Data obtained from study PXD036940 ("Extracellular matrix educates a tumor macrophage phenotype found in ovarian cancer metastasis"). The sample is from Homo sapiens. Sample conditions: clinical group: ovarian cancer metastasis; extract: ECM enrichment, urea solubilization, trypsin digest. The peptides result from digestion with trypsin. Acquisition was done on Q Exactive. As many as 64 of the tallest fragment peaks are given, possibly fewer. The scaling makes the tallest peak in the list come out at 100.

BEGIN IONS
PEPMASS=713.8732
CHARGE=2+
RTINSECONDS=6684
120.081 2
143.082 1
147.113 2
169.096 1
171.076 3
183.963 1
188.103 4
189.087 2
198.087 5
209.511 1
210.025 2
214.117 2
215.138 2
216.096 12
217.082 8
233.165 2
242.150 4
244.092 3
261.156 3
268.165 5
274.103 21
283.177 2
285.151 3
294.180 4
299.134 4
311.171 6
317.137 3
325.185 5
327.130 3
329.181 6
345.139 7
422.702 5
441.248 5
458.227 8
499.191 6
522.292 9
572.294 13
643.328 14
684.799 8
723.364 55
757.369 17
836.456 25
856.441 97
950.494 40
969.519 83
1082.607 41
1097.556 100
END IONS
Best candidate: TDGALLVNAMFFK (confidence 0.99)
Molecular formula: C66H103N15O18S | Theoretical neutral mass: 1425.7326 Da | Precursor mass error: -0.5 ppm | Backbone bonds with an ion: 11 of 12 | Protein's organism: Homo sapiens
Peaks accounted for: y1 (147.11) | y2 (294.18) | y3 (441.25) | y4 (572.29) | y5 (643.33) | y6 (757.37) | y7 (856.44) | y8 (969.52) | y9 (1082.61) | b2 (217.08) | b3 (274.10) | b4 (345.14) | b5 (458.23) | b4-H2O (327.13) | a2 (189.09) | VN internal (214.12) | GAL internal (242.15) | DGA internal (244.09) | imm(F) (120.08)